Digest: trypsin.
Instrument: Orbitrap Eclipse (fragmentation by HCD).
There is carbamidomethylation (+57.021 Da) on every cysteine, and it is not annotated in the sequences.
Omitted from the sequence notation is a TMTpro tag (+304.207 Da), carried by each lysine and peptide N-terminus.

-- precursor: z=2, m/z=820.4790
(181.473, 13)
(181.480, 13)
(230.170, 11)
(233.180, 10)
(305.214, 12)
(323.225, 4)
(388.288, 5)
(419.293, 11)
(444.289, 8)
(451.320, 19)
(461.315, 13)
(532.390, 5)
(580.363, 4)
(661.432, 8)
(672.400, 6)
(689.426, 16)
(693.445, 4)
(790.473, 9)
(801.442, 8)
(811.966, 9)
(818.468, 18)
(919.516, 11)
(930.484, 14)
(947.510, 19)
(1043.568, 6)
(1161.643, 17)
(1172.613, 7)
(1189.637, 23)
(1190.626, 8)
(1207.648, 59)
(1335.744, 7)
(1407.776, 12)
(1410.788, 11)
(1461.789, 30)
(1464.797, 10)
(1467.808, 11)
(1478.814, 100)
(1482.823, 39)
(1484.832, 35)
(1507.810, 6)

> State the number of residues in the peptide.
Residues: 8.

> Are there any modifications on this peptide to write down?
No modifications to list.

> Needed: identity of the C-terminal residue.
K = lysine.

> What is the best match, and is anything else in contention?
  RVEEELEK (secure)

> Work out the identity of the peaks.
451.320: y1, 580.363: y2, 693.445: y3, 461.315: b1, 689.426: b3, 818.468: b4, 947.510: b5, 1189.637: b7, 672.400: b3-NH3, 801.442: b4-NH3, 930.484: b5-NH3, 1043.568: b6-NH3, 1172.613: b7-NH3, 532.390: a2, 661.432: a3, 790.473: a4, 919.516: a5, 1161.643: a7, 811.966: precursor-NH3^2, 305.214: intact tag

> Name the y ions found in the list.
y1, y2 and y3.

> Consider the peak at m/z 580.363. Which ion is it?
m/z 580.363 is assigned as y2, that is, the last 2 residues (EK), charge 1+.